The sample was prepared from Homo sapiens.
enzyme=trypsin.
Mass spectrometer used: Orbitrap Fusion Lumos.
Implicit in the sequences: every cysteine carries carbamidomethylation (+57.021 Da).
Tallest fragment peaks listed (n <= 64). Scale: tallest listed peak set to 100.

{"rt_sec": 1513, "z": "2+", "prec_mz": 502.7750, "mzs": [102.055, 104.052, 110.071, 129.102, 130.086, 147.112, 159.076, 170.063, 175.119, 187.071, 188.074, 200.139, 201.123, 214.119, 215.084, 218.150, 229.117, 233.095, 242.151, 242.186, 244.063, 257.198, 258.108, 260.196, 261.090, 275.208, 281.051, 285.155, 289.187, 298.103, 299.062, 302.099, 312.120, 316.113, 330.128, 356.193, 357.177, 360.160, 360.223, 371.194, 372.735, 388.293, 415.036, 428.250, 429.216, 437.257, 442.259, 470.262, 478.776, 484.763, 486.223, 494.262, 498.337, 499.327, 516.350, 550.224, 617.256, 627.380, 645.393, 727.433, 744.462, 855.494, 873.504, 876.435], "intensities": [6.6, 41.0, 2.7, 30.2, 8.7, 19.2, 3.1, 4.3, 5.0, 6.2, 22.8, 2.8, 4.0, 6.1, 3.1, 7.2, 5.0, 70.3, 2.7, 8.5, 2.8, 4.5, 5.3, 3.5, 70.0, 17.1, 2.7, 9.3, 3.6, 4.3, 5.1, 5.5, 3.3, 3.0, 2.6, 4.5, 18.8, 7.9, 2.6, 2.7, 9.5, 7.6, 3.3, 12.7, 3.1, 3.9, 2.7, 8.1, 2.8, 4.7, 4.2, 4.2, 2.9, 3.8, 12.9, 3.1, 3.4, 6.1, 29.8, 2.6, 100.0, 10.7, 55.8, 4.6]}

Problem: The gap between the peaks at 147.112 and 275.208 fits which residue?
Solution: The step is 128.096; lysine (K) has residue mass 128.095 and matches it.

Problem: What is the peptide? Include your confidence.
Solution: MEVEQLKK
Confidence: 99%
Close rivals: -

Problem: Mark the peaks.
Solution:
m/z 744.462: y6
m/z 233.095: a2
m/z 261.090: b2
m/z 873.504: y7
m/z 104.052: M immonium
m/z 129.102: y1-H2O
m/z 645.393: y5
m/z 147.112: y1
m/z 357.177: internal-VEQ
m/z 275.208: y2
m/z 516.350: y4
m/z 428.250: y7-H2O²⁺
m/z 855.494: y7-H2O
m/z 372.735: y6²⁺
m/z 130.086: y1-NH3
m/z 242.186: internal-LK
m/z 470.262: internal-VEQL
m/z 360.160: b3
m/z 388.293: y3
m/z 102.055: E immonium
m/z 627.380: y5-H2O
m/z 258.108: internal-EQ
m/z 229.117: internal-EV
m/z 257.198: y2-H2O
m/z 494.262: precursor-NH3²⁺
m/z 486.223: internal-EVEQ
m/z 201.123: internal-EV-CO
m/z 437.257: y7²⁺
m/z 499.327: y4-NH3
m/z 617.256: b5
m/z 498.337: y4-H2O
m/z 242.151: internal-QL
m/z 371.194: internal-EQL
m/z 727.433: y6-NH3

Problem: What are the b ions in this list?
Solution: b2, b3 and b5.

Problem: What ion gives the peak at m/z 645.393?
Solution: m/z 645.393: y5, the last 5 residues (EQLKK), charge 1+.

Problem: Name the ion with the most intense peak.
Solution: The peak at m/z 744.462 is y6: the last 6 residues (VEQLKK), charge 1+.